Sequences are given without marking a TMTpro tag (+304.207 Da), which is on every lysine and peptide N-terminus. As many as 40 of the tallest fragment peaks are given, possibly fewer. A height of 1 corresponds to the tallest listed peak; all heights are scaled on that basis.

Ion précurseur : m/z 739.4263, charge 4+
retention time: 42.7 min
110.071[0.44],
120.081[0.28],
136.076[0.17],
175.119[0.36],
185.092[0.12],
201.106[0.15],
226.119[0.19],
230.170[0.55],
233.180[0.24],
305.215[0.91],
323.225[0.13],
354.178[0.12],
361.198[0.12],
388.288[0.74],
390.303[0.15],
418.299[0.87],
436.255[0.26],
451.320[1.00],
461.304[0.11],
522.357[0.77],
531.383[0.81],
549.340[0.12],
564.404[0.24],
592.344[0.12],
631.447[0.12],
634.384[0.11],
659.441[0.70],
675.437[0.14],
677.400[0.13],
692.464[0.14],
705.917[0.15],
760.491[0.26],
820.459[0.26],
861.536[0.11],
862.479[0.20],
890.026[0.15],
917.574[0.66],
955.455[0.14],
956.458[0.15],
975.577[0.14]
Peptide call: LLQTTNNSPMNSKPQQIK
Est. probability: 0.99
Theoretical neutral mass: 2953.6841 Da | Precursor mass error: -2.7 ppm | Backbone bonds with an ion: 12 of 17 | Source protein: GTP-binding protein 1 (GTPBP1, O00178) | Protein positions: 573-590 | Taxon: Homo sapiens | Neutral mass: 2953.676 Da
Marked peaks: 451.320 y1; 305.215 cleaved tag; 418.299 b1; 531.383 b2; 659.441 b3; 917.574 y5; 760.491 b4; 564.404 y2; 862.479 internal PMNSK; 226.119 internal PQ; 390.303 a1; 890.026 y10²⁺; 692.464 y3; 975.577 b6; 675.437 y6²⁺; 185.092 internal SP; 631.447 a3; 354.178 internal PQQ; 861.536 b5; 634.384 internal NSK

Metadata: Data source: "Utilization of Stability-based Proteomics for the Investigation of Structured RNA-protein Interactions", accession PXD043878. The sample material stems from Homo sapiens. Recorded for this sample: strain: LNCaP; material: nuclear lysate. The peptides come from proteins digested with trypsin. Fragmentation by HCD; spectra measured on Orbitrap Exploris 480.